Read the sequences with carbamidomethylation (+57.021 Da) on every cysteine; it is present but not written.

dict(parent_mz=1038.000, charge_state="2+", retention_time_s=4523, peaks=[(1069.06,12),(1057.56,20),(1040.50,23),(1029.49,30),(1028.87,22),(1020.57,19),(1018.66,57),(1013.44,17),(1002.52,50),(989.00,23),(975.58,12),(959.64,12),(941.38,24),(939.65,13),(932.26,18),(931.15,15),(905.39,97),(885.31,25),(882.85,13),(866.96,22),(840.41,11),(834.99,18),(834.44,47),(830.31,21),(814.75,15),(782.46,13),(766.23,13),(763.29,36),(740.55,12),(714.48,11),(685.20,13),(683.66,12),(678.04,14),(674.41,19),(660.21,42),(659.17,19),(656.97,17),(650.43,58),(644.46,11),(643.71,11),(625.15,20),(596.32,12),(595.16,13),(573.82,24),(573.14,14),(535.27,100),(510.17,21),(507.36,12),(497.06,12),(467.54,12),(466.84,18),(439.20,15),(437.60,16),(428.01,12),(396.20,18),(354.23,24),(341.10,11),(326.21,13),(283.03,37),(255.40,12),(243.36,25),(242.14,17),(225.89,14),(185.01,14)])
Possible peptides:
1) APGQLECETAIAALN[Deamidated]SCLR | very high, 99%
Molecular formula: C85H143N25O31S2
Calculated monoisotopic mass: 2073.9823 Da
Intensity explained: 45%
Bond coverage: 11 of 18
Protein: Talin-1 (Tln1, P26039)
Protein positions: 1655-1673
Organism: Mus musculus
Precursor neutral mass: 2073.985 Da
Order not shown by the fragments: P2-Q4, L5-E6, T9-A10, S16-R19
What each peak is: a4 = 326.21 | b4 = 354.23 | a5 = 439.20 | y4 = 535.27 | y5 = 650.43 | y12^2 = 660.21 | y13^2 = 740.55 | y6 = 763.29 | y7 = 834.44 | b8 = 885.31 | y8 = 905.39 | y18^2 = 1002.52 | y9 = 1018.66 | precursor-H2O^2 = 1028.87 | b10-NH3 = 1040.50 | b10 = 1057.56

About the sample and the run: Biological source: Mus musculus. Protein cleavage by trypsin. Which instrument and fragmentation? Orbitrap Eclipse and HCD. The fragment scans are low resolution (about ±0.5 m/z).